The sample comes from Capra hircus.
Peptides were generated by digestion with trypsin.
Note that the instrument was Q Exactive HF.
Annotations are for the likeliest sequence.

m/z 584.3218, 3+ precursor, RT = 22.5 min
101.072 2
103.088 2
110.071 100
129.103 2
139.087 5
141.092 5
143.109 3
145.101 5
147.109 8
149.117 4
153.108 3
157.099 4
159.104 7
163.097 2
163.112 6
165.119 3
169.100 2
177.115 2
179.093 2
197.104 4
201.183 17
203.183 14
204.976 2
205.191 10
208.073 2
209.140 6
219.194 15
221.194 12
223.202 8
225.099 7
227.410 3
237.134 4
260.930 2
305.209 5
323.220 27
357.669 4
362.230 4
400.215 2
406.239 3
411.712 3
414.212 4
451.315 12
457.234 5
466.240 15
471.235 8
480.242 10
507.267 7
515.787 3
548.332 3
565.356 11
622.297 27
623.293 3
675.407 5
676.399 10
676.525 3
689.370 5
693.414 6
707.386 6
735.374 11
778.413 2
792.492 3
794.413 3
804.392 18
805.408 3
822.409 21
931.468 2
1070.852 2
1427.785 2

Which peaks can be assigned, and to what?
451.32 -> y1 | 565.36 -> y2 | 693.41 -> y3 | 507.27 -> b2 | 622.30 -> b3 | 735.37 -> b4 | 822.41 -> b5 | 480.24 -> b6 2+ | 548.33 -> y2-NH3 | 675.41 -> y3-H2O | 804.39 -> b5-H2O | 471.24 -> b6-H2O 2+ | 707.39 -> a4 | 794.41 -> a5 | 209.14 -> internal-HV-CO | 237.13 -> internal-HV | 101.07 -> imm(Q) | 110.07 -> imm(H) | 305.21 -> intact tag

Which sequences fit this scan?
[+304.2054]-DSDLSHVQNK[+304.2054]
P(correct): 0.99
Runners-up: none found

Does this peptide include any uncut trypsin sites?
Zero.

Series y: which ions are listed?
y1, y2 and y3.

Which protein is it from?
Synaptotagmin binding cytoplasmic RNA interacting protein (SYNCRIP, A0A452FZ40), residues 82 to 91; the same sequence is also encoded elsewhere (other genes: 1).